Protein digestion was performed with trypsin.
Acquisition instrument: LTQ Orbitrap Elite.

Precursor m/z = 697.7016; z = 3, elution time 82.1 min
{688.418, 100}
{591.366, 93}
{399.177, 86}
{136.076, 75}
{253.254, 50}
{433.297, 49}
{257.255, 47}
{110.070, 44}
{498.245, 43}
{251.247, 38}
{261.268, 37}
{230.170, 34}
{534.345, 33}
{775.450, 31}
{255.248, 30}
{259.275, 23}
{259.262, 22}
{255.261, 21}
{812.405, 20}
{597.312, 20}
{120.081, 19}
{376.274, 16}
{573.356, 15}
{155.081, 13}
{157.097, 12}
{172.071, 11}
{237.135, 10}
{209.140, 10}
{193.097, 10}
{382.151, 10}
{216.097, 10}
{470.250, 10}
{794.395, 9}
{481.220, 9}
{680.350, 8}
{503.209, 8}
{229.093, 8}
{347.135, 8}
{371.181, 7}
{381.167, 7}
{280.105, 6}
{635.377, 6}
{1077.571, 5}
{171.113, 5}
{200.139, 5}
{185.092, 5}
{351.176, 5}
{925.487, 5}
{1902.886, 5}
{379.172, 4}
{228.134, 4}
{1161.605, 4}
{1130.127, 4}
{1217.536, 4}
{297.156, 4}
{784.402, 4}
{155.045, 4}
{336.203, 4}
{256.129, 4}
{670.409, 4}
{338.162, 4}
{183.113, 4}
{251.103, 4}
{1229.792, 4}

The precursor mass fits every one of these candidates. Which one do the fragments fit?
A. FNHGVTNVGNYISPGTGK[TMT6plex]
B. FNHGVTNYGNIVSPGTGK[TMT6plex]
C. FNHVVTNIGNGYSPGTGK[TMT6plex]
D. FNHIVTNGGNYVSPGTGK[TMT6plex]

Answer: C
How many b and y ions match? 7 for A, 7 for B, 11 for C and 7 for D.

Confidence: 99%
Fragment matches: 110.07 Imm-H | 120.08 Imm-F | 136.08 Imm-Y | 155.08 internal-PG | 157.10 internal-SP-CO | 171.11 internal-IG | 172.07 internal-GN | 185.09 internal-SP | 200.14 internal-NI-CO | 209.14 internal-HV-CO | 216.10 internal-TN | 228.13 internal-NI | 229.09 internal-GNG | 230.17 whole tag | 237.14 internal-HV | 251.10 internal-YS | 256.13 internal-PGT | 336.20 y5-NH3++ | 351.18 internal-NHV | 371.18 a3 | 376.27 y1 | 381.17 b3-H2O | 382.15 b3-NH3 | 399.18 b3 | 433.30 y2 | 470.25 a4 | 481.22 b4-NH3 | 498.25 b4 | 534.35 y3 | 573.36 y4-H2O | 591.37 y4 | 597.31 b5 | 670.41 y5-H2O | 680.35 b6-H2O | 688.42 y5 | 775.45 y6 | 794.40 b7-H2O | 812.41 b7 | 925.49 b8